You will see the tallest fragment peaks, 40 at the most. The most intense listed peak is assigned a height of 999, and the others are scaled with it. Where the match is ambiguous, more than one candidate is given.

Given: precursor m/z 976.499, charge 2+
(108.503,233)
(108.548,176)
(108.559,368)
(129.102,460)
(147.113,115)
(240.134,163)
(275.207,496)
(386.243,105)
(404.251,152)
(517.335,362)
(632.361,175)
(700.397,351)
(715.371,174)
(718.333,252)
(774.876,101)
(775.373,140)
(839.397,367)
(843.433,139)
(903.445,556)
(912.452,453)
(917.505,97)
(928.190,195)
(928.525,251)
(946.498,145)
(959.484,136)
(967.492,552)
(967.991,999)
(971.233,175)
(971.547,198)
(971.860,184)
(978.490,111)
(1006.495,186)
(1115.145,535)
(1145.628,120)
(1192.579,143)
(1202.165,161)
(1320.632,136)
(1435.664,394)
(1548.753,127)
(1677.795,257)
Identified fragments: 147.113 is y1 +K; 275.207 is y2 +K; 404.251 is y3 +E; 517.335 is y4 +L; 632.361 is y5 +D; 946.498 is y7 +WQ; 912.452 is y14²⁺; 715.371 is b6; 843.433 is b7 +Q; 1006.495 is b8 +Y; 1192.579 is b9 +W; 1320.632 is b10 +Q; 1435.664 is b11 +D; 718.333 is b11²⁺; 1548.753 is b12 +L; 774.876 is b12²⁺; 1677.795 is b13 +E; 839.397 is b13²⁺; 903.445 is b14²⁺ +K; 129.102 is y1-H2O; 386.243 is y3-H2O; 967.492 is prec-H2O²⁺; 967.991 is prec-NH3²⁺; 775.373 is b12²⁺ 13C
Suggested sequence: KRETAEQYWQDLEKK
Match confidence: near certain, 99%
Alternatives: none close
Elemental formula: C86H134N24O28
Calculated mass: 1950.9799 Da
Explained intensity: 67%
Bond coverage: 10 of 14
Species: Akkermansia muciniphila
Observed mass: 1950.983 Da

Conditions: The biological source of the sample is Akkermansia muciniphila ATCC BAA-835. Conditions of this sample: strain: MucT (ATCC BAA-835); material: cells; medium: basal medium; treatment: vehicle control; time: 21 h. enzyme=trypsin. Tandem mass spectra were obtained on Orbitrap Exploris 480 by means of HCD fragmentation.